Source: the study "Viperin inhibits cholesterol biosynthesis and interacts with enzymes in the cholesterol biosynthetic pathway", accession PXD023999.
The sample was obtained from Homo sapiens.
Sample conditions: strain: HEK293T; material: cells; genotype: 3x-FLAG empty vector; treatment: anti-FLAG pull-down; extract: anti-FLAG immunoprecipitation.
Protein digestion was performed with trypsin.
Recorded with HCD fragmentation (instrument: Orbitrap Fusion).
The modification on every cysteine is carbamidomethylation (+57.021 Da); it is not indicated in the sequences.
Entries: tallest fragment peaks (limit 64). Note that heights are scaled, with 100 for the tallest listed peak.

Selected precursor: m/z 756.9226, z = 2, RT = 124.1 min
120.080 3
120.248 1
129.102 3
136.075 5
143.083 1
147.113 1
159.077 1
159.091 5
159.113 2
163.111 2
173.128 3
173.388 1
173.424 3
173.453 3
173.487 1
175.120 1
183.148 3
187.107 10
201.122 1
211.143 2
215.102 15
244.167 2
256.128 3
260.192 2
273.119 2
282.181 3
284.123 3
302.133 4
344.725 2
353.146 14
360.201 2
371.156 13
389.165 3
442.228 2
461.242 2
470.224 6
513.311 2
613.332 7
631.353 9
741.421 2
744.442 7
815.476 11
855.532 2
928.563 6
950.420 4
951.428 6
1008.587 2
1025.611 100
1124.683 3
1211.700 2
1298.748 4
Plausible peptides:
- DVSSVPLAIGLTGQR [0.99]
PTMs: none | Elemental formula: C65H113N19O22 | Monoisotopic mass: 1511.8308 Da | Mass error: -0.1 ppm | Share of listed intensity explained: 71% | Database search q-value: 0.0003 | Observed mass: 1511.831 Da | Order taken from the database: D1-V2, G10-L11, G13-Q14
Peak identities:
175.120: y1
360.201: y3
461.242: y4
631.353: y6
744.442: y7
815.476: y8
928.563: y9
1025.611: y10
513.311: y10++
1124.683: y11
1211.700: y12
1298.748: y13
215.102: b2
302.133: b3
389.165: b4
1008.587: y10-NH3
284.123: b3-H2O
371.156: b4-H2O
470.224: b5-H2O
187.107: a2
159.077: internal-TG
282.181: internal-PLA